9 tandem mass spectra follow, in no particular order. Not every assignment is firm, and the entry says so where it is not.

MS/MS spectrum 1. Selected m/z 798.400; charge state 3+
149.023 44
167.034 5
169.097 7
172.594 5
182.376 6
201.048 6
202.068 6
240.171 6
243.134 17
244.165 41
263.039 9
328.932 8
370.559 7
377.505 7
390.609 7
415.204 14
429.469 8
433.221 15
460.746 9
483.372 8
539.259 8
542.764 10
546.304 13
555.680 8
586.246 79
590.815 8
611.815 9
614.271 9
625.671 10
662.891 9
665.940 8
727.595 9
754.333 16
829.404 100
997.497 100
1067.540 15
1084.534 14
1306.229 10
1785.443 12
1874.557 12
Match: IQNDGPVTIELESPAPGAASSDPK (0.60)
Ions assigned:
* 169.10 = PA internal
* 243.13 = IE internal
* 244.17 = y2+
* 415.20 = y9++
* 542.76 = y12++
* 829.40 = y9+
* 997.50 = y11+
* 1067.54 = b10+
* 1084.53 = y12+

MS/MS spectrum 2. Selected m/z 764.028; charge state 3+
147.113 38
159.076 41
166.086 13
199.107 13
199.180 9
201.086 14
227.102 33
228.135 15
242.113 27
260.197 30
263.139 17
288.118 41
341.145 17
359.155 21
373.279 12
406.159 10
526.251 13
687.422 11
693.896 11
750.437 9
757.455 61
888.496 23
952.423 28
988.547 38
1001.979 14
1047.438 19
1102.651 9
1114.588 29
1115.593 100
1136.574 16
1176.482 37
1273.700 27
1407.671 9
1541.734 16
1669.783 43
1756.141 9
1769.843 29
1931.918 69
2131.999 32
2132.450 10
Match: TGEAYVQFEEPEMANQALLK + a sodium ion in place of a proton (+21.982 Da) (site open) (0.90)
Organism: Mus musculus
Ions assigned:
* 147.11 = y1+
* 159.08 = b2+
* 199.11 = EP-CO internal
* 201.09 = EA internal
* 227.10 = EP internal
* 228.14 = VQ internal
* 260.20 = y2+
* 263.14 = YV internal
* 288.12 = b3+
* 341.15 = b4-H2O+
* 359.16 = b4+
* 373.28 = y3+
* 757.46 = y7+
* 888.50 = y8+
* 1001.98 = y17++
* 1047.44 = b9+
* 1114.59 = y10+
* 1176.48 = b10+
* 1541.73 = y13+
* 1669.78 = y14+
* 1931.92 = y16+
* 2132.00 = y18+

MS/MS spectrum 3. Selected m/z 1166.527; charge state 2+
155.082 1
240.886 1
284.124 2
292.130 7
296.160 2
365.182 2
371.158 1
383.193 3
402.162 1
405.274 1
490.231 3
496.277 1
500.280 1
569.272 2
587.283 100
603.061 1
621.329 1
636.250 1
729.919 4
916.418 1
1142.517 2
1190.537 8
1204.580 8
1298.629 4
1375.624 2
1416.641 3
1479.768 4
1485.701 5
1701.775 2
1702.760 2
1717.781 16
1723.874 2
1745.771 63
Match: FGSPADSWWRPEPTMPPTSW (0.90)
Chemical formula: C109H146N26O30S
Calculated monoisotopic mass: 2331.0419 Da
Bonds covered: 6 of 19
Ions assigned:
* 284.12 = PAD internal
* 292.13 = b3+
* 296.16 = PPT internal
* 371.16 = SPAD internal
* 383.19 = PPTS internal
* 490.23 = y4+
* 569.27 = y5-H2O+
* 587.28 = y5+
* 916.42 = y8+
* 1142.52 = y10+
* 1190.54 = b10+
* 1298.63 = y11+
* 1416.64 = b12+
* 1717.78 = a15+
* 1745.77 = b15+

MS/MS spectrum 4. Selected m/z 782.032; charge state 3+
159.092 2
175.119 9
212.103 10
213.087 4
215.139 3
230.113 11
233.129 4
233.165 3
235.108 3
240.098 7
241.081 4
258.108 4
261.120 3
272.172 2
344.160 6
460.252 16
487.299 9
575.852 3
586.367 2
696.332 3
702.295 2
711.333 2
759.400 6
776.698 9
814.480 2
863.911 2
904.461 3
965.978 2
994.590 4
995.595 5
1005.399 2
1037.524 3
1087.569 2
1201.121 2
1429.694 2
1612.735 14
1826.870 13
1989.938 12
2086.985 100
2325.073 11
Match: QEPYTLPQGFTWDALDLGDR and a sodium ion in place of a proton (+21.982 Da), position not fixed by the fragments (0.40)
Ions assigned:
* 159.09 = imm W
* 175.12 = y1+
* 215.14 = TL internal
* 230.11 = a2+
* 240.10 = b2-H2O+
* 241.08 = b2-NH3+
* 258.11 = b2+
* 460.25 = y4+
* 696.33 = y18+++
* 759.40 = y7+
* 1612.74 = y14+
* 1826.87 = y16+
* 1989.94 = y17+
* 2086.99 = y18+

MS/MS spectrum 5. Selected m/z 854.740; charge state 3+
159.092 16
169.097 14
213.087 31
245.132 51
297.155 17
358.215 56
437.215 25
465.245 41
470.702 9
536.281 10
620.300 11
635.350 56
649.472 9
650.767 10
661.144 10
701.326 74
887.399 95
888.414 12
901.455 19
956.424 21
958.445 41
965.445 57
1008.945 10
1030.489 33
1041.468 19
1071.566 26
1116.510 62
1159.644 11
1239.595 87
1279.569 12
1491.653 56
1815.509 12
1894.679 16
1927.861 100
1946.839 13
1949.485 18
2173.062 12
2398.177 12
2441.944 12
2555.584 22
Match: AVPAPAGAPPGGQPDYSAAWAEYYR (0.90)
Chemical formula: C118H164N30O35
Calculated monoisotopic mass: 2561.1975 Da
Bonds covered: 7 of 24
Organism: Mus musculus
Ions assigned:
* 159.09 = imm W
* 169.10 = PA internal
* 213.09 = PD internal
* 297.16 = APAG internal
* 437.22 = PPGGQ internal
* 465.25 = PAPAGA internal
* 635.35 = b8+
* 701.33 = y5+
* 887.40 = y6+
* 958.45 = y7+
* 1071.57 = b13+
* 1116.51 = y9+
* 1279.57 = y10+
* 1491.65 = y12+
* 1927.86 = y17+

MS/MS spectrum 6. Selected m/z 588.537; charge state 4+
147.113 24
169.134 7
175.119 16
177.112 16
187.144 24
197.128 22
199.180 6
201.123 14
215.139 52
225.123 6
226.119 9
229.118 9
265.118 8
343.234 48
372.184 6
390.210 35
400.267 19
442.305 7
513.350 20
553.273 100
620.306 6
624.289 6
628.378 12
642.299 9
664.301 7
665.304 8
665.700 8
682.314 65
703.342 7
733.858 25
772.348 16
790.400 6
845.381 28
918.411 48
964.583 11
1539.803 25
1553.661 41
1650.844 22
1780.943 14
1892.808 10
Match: DKLDGNELDLSLSDLNEVPVK with a calcium ion in place of two protons (+37.947 Da); the site is not settled (0.40)
Ions assigned:
* 147.11 = y1+
* 226.12 = b2-H2O+
* 343.23 = y3+
* 442.31 = y4+
* 733.86 = y13++
* 772.35 = b7+
* 790.40 = y14++
* 1553.66 = b14+
* 1892.81 = b17-NH3+

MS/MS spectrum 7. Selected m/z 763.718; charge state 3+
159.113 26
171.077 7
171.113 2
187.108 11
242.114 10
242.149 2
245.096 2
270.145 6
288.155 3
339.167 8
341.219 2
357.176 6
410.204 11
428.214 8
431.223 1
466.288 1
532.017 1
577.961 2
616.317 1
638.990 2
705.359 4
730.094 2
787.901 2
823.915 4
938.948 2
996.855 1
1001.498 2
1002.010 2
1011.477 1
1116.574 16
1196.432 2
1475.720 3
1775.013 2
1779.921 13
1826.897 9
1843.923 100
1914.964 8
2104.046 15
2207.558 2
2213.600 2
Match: SVTSAPTAVNSSAPADKPLSNM(ox)K (0.90)
Chemical formula: C95H161N27O36S
Calculated monoisotopic mass: 2288.1318 Da
Bonds covered: 8 of 22
Organism: Mus musculus
Ions assigned:
* 159.11 = a2+
* 171.11 = AV internal
* 187.11 = b2+
* 270.15 = b3-H2O+
* 288.16 = b3+
* 357.18 = b4-H2O+
* 428.21 = b5-H2O+
* 431.22 = y4-CH4SO+
* 705.36 = y6+
* 787.90 = y15++
* 1001.50 = y20++
* 1116.57 = y10+
* 1475.72 = y14+
* 1779.92 = y18-CH4SO+
* 1826.90 = y18-NH3+
* 1843.92 = y18+
* 1914.96 = y19+

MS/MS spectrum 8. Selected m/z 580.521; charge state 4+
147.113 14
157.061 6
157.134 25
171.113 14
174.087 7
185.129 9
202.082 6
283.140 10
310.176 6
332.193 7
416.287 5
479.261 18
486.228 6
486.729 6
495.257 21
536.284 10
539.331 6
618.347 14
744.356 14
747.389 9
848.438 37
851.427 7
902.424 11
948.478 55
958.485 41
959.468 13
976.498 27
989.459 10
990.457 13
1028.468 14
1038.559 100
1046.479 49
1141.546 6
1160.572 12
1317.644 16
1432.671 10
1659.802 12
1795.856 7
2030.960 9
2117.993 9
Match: NSSYAHGGLDSN(-nh3)GKPADAVYGQK (0.35)
Ions assigned:
* 147.11 = y1+
* 174.09 = a2+
* 202.08 = b2+
* 283.14 = N(-nh3)GK internal
* 332.19 = y3+
* 495.26 = y4+
* 851.43 = y8+
* 948.48 = y9+
* 1317.64 = y13+
* 1432.67 = y14+
* 1659.80 = y17+
* 2030.96 = y20+
* 2117.99 = y21+

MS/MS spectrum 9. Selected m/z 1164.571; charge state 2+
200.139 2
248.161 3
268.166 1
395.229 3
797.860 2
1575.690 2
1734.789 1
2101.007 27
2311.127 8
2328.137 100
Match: NLPGLVQEGEPFSEEATLFTK plus a sodium ion in place of a proton (+21.982 Da), site not determined (0.40)
Ions assigned:
* 200.14 = a2+
* 248.16 = y2+
* 268.17 = LPG internal
* 395.23 = y3+
* 1734.79 = y15+
* 2101.01 = y19+
* 2328.14 = p+

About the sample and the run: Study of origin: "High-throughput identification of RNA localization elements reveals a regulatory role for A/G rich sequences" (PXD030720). The sample was obtained from Mus musculus. Digestion enzyme: trypsin. These spectra were measured on Q Exactive HF. Processing: isotope clusters collapsed and converted to charge 1; other peaks left as measured.